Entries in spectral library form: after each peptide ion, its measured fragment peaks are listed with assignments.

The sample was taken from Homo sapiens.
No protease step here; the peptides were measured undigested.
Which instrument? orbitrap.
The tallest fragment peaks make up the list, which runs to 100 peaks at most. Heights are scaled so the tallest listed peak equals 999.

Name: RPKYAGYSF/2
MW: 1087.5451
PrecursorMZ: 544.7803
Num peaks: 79
84.082 168 immonium K-NH3
86.097 211
101.072 17
104.053 11
110.072 73
120.081 187 immonium F
129.103 140
132.102 54
136.076 414 immonium Y
141.103 10
157.109 22
159.113 12
166.087 414 y1
183.149 31
187.108 40
193.098 64
204.135 42
207.113 80
208.828 49
208.922 12
208.934 38
215.122 33
229.155 189
235.108 72 y2-H2O
251.103 62
253.119 514 y2
254.162 102 b2
313.122 14
315.118 13
368.230 43
371.703 11
379.162 12 internal AGYS
382.258 21 b3
396.221 17
409.721 11 b7-H2O++
411.221 15
429.272 16
432.220 35
470.790 10
479.796 11
489.752 14
496.229 13
513.271 25
517.281 50 internal PKYAG
517.324 12
527.267 22
536.340 11
537.780 13
616.358 87 b5
638.310 10
645.382 12 a6
673.381 134 b6
680.390 23
694.365 57
703.387 10
715.384 22
729.444 18
742.398 41
760.415 148
785.449 10
808.450 999 a7
819.440 19
820.431 10
835.437 85
836.444 425 b7
846.404 13
863.434 168
895.477 407 a8
905.461 293 b8-H2O
923.474 289 b8
941.483 40
961.077 10
998.219 10
1070.541 246
1088.425 55
1088.550 694 precursor
1088.647 328
1089.685 139
1463.744 28
Confidence in the match: high, 99%

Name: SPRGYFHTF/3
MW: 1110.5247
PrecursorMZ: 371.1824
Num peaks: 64
84.082 12
86.097 53
91.058 300
104.053 11
110.072 287 immonium H
120.081 210 immonium F
129.103 35
132.081 12
132.102 18
136.076 23 immonium Y
157.097 27 a2
157.134 102
159.092 585
166.087 91 y1
170.060 59
185.129 50
187.087 56
187.145 48
208.646 18
209.183 11
239.114 16
249.124 11 y2-H2O
254.161 23
267.132 78 y2
268.979 75
285.010 445
285.135 75
287.146 11
299.062 20
303.021 56
355.070 999
366.195 15
373.081 62
381.687 10
386.183 55 y3-H2O
401.288 13
408.203 17
416.363 28
446.251 90
500.356 21
533.251 19 y4-H2O
533.287 95
565.310 11
593.321 37
621.317 211 internal PRGYF
659.424 12
680.352 36 a6
708.348 76 b6
730.380 346
754.346 11
758.375 340 internal PRGYFH
813.415 96
817.411 38 a7
831.427 33
841.411 81
845.409 15 b7
859.422 300
877.432 72
900.604 41
909.437 57 y7-H2O
927.448 25 y7
960.484 13
1006.490 633 y8-H2O
1024.502 218 y8
Confidence in the match: high, 98%